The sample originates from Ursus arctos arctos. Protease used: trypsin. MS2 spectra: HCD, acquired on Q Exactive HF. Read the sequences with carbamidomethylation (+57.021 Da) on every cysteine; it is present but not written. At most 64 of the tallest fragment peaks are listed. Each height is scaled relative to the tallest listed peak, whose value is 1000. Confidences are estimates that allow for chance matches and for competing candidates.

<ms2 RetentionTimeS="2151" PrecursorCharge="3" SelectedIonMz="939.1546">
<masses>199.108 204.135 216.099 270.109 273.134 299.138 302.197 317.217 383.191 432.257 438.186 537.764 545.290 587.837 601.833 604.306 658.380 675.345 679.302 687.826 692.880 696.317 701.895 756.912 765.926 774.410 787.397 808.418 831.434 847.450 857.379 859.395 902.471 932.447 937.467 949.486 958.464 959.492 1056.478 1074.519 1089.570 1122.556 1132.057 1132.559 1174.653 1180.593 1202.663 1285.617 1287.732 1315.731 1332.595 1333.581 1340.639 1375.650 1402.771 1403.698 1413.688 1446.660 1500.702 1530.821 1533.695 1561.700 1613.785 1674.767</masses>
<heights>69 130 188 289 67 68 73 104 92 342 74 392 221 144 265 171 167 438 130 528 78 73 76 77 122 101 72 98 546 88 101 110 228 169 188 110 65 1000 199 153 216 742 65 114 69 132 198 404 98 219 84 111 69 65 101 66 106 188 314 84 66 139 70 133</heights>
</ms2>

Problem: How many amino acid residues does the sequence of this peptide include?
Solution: The peptide has 27 residues.

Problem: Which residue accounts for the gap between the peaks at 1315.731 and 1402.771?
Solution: Between the peaks lies a gap of 87.040, matching serine (S), for which the residue mass is 87.032.

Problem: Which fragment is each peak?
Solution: 432.26 [y4+], 604.31 [y6+ +GD], 675.35 [y7+ +A], 774.41 [y8+ +V], 831.43 [y9+ +G], 902.47 [y10+ +A], 959.49 [y11+ +G], 1122.56 [y12+ +Y], 1285.62 [y13+ +Y], 1413.69 [y14+ +Q], 1500.70 [y15+ +S], 1613.79 [y16+ +L], 199.11 [b2+ +TP], 1089.57 [b10+], 545.29 [b10++], 1202.66 [b11+ +L], 601.83 [b11++], 1315.73 [b12+ +L], 658.38 [b12++], 1402.77 [b13+ +S], 701.90 [b13++], 1530.82 [b14+ +Q], 765.93 [b14++], 847.45 [b15++ +Y], 692.88 [b13-H2O++], 756.91 [b14-H2O++], 1174.65 [a11+], 216.10 [int SQ]

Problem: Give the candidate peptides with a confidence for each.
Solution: TPEPRPPLSNLLSQYYGAGVAGDSGLR - very high

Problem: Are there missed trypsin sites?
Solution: None.

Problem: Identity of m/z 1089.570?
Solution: At m/z 1089.570: b10+, corresponding to the first 10 residues (TPEPRPPLSN), charge 1+.

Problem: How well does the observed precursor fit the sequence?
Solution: The calculated m/z equals 939.1506; accordingly, the error equals +4.2 ppm.

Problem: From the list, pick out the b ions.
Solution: b2, b10, b11, b12, b13, b14 and b15.